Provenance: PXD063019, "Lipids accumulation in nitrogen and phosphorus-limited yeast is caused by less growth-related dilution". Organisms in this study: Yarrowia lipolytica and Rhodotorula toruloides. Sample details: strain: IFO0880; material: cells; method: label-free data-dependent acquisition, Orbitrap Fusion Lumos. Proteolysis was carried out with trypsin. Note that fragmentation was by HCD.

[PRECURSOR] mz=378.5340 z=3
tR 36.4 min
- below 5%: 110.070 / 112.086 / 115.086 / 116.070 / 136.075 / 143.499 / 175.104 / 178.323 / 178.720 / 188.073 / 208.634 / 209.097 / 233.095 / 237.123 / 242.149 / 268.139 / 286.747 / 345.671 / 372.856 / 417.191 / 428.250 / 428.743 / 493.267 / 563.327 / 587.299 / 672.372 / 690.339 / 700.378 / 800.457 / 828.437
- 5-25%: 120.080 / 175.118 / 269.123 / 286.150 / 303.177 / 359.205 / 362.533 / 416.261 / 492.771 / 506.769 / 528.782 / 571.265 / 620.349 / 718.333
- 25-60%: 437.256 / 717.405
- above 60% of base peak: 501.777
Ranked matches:
1. MERPGFLQR, probability 99%
Modifications: none; Elemental formula: C49H80N16O13S; Calculated monoisotopic mass: 1132.5811 Da; Precursor error: -0.9 ppm; Explained intensity: 77%; Bonds covered: 8 of 8; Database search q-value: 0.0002; Measured neutral mass: 1132.580 Da
Fragment ions: 501.777 -> y(8)++, 437.256 -> y(7)++, 717.405 -> y(6)+, 416.261 -> y(3)+, 175.118 -> y(1)+, 303.177 -> y(2)+, 120.080 -> immonium F, 492.771 -> y(8)-H2O++, 286.150 -> y(2)-NH3+, 359.205 -> y(6)++, 718.333 -> b(6)+, 620.349 -> y(5)+, 571.265 -> b(5)+, 700.378 -> y(6)-NH3+, 690.339 -> a(6)+, 563.327 -> y(4)+, 428.743 -> y(7)-NH3++, 417.191 -> b(3)+, 208.634 -> y(3)++, 233.095 -> a(2)+, 493.267 -> y(8)-NH3++, 372.856 -> precursor-NH3+++, 112.086 -> immonium R-NH3, 242.149 -> int. LQ, 209.097 -> b(3)++